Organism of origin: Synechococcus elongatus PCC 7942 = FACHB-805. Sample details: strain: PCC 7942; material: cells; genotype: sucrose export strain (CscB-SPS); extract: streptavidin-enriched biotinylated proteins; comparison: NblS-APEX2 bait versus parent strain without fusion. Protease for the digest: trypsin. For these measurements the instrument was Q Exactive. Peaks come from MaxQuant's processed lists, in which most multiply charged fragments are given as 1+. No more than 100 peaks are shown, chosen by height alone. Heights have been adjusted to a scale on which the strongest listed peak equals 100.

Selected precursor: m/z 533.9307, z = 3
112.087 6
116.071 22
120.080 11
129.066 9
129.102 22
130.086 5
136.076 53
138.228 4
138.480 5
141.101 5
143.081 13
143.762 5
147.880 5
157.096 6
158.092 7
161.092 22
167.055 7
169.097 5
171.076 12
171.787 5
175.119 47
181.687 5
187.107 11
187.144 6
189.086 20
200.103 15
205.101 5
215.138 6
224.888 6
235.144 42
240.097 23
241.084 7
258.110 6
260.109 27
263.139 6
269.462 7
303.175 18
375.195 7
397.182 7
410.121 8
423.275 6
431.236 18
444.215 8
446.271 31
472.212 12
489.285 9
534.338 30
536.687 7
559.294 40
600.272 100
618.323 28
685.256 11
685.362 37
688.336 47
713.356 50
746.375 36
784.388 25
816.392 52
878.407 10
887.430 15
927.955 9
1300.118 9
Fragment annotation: 175.119 (y(1) +R) | 303.175 (y(2) +Q) | 431.236 (y(3) +Q) | 559.294 (y(4) +Q) | 688.336 (y(5) +E) | 816.392 (y(6) +Q) | 887.430 (y(7) +A) | 444.215 (y(7)^2) | 472.212 (b(4)) | 600.272 (b(5) +Q) | 713.356 (b(6) +L) | 784.388 (b(7) +A) | 158.092 (y(1)-17) | 685.362 (a(6)) | 200.103 (int AQ) | 240.097 (int EQ-18) | 258.110 (int EQ) | 112.087 (imm R-17)
Hits:
- DRAEQLAQEQQQR (confidence 0.99)
Monoisotopic mass: 1598.7761 Da
Precursor error: -3.6 ppm
Explained intensity: 48%
Bonds covered: 9 of 12
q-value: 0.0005
Measured neutral mass: 1598.770 Da
Residues the ladder does not order: D1-E4